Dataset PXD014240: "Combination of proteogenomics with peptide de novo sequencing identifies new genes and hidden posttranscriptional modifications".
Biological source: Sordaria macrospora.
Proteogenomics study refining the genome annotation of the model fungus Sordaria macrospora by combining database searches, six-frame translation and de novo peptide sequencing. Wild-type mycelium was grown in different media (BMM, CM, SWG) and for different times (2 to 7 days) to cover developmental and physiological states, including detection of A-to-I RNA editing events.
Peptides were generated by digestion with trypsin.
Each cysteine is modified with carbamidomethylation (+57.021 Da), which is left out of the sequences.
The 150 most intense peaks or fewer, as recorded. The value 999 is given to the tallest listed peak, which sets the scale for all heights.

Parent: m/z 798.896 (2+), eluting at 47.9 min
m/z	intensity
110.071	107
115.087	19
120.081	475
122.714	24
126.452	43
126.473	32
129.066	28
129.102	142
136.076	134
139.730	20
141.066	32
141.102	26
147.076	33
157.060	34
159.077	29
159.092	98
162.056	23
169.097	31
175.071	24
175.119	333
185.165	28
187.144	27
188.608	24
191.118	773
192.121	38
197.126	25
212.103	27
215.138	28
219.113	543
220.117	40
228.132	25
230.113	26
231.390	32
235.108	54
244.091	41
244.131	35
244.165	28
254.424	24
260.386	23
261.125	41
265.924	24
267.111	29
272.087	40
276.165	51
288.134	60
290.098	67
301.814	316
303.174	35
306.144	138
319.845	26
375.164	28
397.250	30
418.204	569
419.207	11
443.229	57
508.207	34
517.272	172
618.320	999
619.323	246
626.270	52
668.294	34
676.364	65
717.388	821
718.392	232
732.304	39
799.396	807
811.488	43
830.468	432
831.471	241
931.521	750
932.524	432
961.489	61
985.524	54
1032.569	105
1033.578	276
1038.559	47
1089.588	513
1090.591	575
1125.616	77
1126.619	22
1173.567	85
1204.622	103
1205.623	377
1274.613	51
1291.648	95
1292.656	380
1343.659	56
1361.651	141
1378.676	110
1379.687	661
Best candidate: AFSSDGTTLVTVGADR (0.99)
Chemical formula: C67H109N19O26; Calculated monoisotopic mass: 1595.7791 Da; Matched intensity: 67%; Bonds covered: 12 of 15; Observed mass: 1595.777 Da
Peak annotations:
| m/z | ion |
|---|---|
| 120.081 | imm F |
| 129.066 | internal-GA |
| 141.066 | internal-GT-H2O |
| 147.076 | internal-SS-CO |
| 157.060 | internal-SS-H2O |
| 159.077 | internal-GT |
| 175.071 | internal-SS |
| 175.119 | y1 |
| 187.144 | internal-TL-CO |
| 191.118 | a2 |
| 192.121 | a2 isotope |
| 197.126 | internal-TL-H2O |
| 215.138 | internal-TL |
| 219.113 | b2 |
| 220.117 | b2 isotope |
| 228.132 | internal-VGA |
| 235.108 | internal-FS |
| 244.091 | internal-GAD |
| 272.087 | internal-SSD-H2O |
| 288.134 | b3-H2O |
| 290.098 | internal-SSD |
| 306.144 | b3 |
| 375.164 | b4-H2O |
| 418.204 | y4 |
| 419.207 | y4 isotope |
| 508.207 | b5 |
| 517.272 | y5 |
| 618.320 | y6 |
| 619.323 | y6 isotope |
| 717.388 | y7 |
| 718.392 | y7 isotope |
| 830.468 | y8 |
| 831.471 | y8 isotope |
| 931.521 | y9 |
| 932.524 | y9 isotope |
| 1032.569 | y10 |
| 1089.588 | y11 |
| 1090.591 | y11 isotope |
| 1204.622 | y12 |
| 1274.613 | y13-NH3 |
| 1291.648 | y13 |
| 1361.651 | y14-NH3 |
| 1378.676 | y14 |